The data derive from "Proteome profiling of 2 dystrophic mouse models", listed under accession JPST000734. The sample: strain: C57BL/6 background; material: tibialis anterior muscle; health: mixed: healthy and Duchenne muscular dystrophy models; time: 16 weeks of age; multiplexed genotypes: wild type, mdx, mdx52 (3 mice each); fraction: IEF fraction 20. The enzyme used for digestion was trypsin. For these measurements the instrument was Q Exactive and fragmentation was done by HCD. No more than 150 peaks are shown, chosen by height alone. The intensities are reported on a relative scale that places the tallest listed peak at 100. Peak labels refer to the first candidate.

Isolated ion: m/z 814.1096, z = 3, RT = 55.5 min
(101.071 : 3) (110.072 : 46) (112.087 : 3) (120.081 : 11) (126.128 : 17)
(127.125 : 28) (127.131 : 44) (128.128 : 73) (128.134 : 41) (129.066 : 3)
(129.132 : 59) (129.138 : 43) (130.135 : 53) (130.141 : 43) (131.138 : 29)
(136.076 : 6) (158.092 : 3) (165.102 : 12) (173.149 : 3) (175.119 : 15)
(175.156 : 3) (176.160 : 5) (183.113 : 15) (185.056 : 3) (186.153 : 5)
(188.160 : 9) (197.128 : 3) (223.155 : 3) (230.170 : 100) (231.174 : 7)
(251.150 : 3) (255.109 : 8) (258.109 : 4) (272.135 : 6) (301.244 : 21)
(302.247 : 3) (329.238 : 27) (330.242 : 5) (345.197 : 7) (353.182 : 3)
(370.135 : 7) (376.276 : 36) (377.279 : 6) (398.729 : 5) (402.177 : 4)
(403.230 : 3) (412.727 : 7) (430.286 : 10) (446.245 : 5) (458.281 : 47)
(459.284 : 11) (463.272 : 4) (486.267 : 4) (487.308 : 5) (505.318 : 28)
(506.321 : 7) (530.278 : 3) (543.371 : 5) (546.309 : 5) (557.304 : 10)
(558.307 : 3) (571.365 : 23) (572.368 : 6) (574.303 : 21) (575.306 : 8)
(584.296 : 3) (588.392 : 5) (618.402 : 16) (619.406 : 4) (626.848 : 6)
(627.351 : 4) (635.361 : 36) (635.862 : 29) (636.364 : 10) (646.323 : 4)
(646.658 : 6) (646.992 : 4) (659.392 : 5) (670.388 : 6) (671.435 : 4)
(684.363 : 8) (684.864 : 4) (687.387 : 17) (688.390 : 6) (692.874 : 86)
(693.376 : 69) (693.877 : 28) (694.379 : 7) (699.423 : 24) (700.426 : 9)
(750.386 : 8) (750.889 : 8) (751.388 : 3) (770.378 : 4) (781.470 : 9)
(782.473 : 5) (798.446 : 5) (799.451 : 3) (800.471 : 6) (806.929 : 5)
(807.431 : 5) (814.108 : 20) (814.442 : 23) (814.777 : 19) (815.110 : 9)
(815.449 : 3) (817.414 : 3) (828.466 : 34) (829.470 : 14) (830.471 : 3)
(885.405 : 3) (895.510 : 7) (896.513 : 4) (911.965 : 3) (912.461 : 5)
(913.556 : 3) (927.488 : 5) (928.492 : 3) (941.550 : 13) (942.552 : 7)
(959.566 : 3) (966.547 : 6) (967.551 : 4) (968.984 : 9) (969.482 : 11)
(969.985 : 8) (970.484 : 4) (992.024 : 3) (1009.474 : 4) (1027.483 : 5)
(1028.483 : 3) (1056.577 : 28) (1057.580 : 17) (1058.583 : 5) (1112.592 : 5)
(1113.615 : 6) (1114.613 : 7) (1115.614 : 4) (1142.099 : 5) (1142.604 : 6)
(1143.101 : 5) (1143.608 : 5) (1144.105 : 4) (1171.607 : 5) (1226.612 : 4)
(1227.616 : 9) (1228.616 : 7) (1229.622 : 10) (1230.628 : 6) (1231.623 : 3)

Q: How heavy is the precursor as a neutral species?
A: Multiplying (m/z − 1.00728) by 3 gives a neutral mass of 2439.307 Da.

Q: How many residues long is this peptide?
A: It has 16 residues.

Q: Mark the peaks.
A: 376.276 (y(1)) | 505.318 (y(2)) | 618.402 (y(3)) | 781.470 (y(4)) | 895.510 (y(5)) | 966.547 (y(6)) | 1113.615 (y(7)) | 635.361 (y(8)²⁺) | 692.874 (y(9)²⁺) | 750.386 (y(10)²⁺) | 806.929 (y(11)²⁺) | 992.024 (y(14)²⁺) | 329.238 (b(1)) | 458.281 (b(2)) | 571.365 (b(3)) | 699.423 (b(4)) | 828.466 (b(5)) | 941.550 (b(6)) | 1056.577 (b(7)) | 1171.607 (b(8)) | 911.965 (b(13)²⁺) | 487.308 (y(2)-H2O) | 626.848 (y(8)-NH3²⁺) | 684.363 (y(9)-NH3²⁺) | 301.244 (a(1)) | 430.286 (a(2)) | 543.371 (a(3)) | 800.471 (a(5)) | 913.556 (a(6)) | 1143.608 (a(8)) | 814.108 (p³⁺) | 258.109 (internal QE) | 272.135 (internal DR) | 101.071 (imm(Q)) | 112.087 (imm(R-NH3)) | 120.081 (imm(F)) | 136.076 (imm(Y)) | 230.170 (tag ion) | 126.128 (reporter ion) | 127.125 (reporter ion) | 127.131 (reporter ion) | 128.128 (reporter ion) | 128.134 (reporter ion) | 129.132 (reporter ion) | 129.138 (reporter ion) | 130.135 (reporter ion) | 130.141 (reporter ion) | 131.138 (reporter ion) | 231.174 (tag ion 13C) | 302.247 (a(1) 13C) | 330.242 (b(1) 13C) | 377.279 (y(1) 13C) | 459.284 (b(2) 13C) | 506.321 (y(2) 13C) | 572.368 (b(3) 13C) | 619.406 (y(3) 13C) | 627.351 (y(8)-NH3²⁺ 13C) | 635.862 (y(8)²⁺ 13C) | 636.364 (y(8)²⁺ 13C2) | 684.864 (y(9)-NH3²⁺ 13C) | 693.376 (y(9)²⁺ 13C) | 693.877 (y(9)²⁺ 13C2) | 694.379 (y(9)²⁺ 13C3) | 700.426 (b(4) 13C) | 750.889 (y(10)²⁺ 13C) | 751.388 (y(10)²⁺ 13C2) | 782.473 (y(4) 13C) | 807.431 (y(11)²⁺ 13C) | 814.442 (p³⁺ 13C) | 814.777 (p³⁺ 13C2) | 815.110 (p³⁺ 13C3) | 829.470 (b(5) 13C) | 830.471 (b(5) 13C2) | 896.513 (y(5) 13C) | 912.461 (b(13)²⁺ 13C) | 942.552 (b(6) 13C) | 967.551 (y(6) 13C) | 1057.580 (b(7) 13C) | 1058.583 (b(7) 13C2) | 1114.613 (y(7) 13C) | 1115.614 (y(7) 13C2)

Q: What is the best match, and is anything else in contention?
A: [TMT6plex]-VELQELN[Deamidated]DRFANYIEK[TMT6plex]
ID confidence: 99%

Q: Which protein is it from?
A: Desmin (Des, P31001), residues 109 to 124.

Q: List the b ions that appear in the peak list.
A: b1, b2, b3, b4, b5, b6, b7, b8 and b13.